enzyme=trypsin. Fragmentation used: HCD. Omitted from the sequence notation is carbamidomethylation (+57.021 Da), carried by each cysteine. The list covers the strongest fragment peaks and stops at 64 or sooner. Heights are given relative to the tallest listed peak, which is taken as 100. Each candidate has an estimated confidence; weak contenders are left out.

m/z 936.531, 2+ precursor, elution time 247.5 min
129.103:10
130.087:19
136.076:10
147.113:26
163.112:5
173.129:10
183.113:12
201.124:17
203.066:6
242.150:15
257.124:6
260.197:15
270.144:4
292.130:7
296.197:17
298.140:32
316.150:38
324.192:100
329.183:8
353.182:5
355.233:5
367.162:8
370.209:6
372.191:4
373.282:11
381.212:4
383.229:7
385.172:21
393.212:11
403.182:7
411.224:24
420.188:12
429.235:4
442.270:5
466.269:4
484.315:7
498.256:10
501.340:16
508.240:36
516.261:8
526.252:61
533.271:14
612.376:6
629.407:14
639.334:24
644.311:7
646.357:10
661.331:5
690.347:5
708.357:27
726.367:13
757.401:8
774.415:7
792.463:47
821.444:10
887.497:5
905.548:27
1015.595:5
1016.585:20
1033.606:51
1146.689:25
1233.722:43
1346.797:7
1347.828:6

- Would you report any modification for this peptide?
  Yes. On the peptide: cyclisation to pyroglutamate on the N-terminus.

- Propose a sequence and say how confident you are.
  1. [Gln->pyro-Glu]-QVLSDLSIQIYQQLIK - 99%

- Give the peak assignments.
  y1-H2O: 129.103
y1-NH3: 130.087
imm. Y: 136.076
y1: 147.113
LS-CO internal: 173.129
a2: 183.113
LS internal: 201.124
SD internal: 203.066
IQ internal: 242.150
QQ internal: 257.124
y2: 260.197
YQ internal: 292.130
a3: 296.197
LSD-H2O internal: 298.140
LSD internal: 316.150
b3: 324.192
SIQ internal: 329.183
IQI internal: 355.233
QQL internal: 370.209
y3: 373.282
a4: 383.229
b4-H2O: 393.212
SDLS internal: 403.182
b4: 411.224
YQQ internal: 420.188
LSDL internal: 429.235
LSIQ internal: 442.270
y4-NH3: 484.315
a5: 498.256
y4: 501.340
b5-H2O: 508.240
b5: 526.252
QIYQ internal: 533.271
y5-NH3: 612.376
b6: 639.334
b7-H2O: 708.357
b7: 726.367
y6: 792.463
b8-H2O: 821.444
y7: 905.548
y8-NH3: 1016.585
y8: 1033.606
y9: 1146.689
y10: 1233.722
y11: 1346.797

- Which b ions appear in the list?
  b3, b4, b5, b6 and b7.

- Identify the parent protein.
  Unconventional myosin-Vb (MYO5B, Q9ULV0), residues 1592 to 1607.

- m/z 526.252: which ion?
  What appears at m/z 526.252 is b5, namely the first 5 residues (QVLSD), charge 1+.

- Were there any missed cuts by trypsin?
  Missed sites: 0.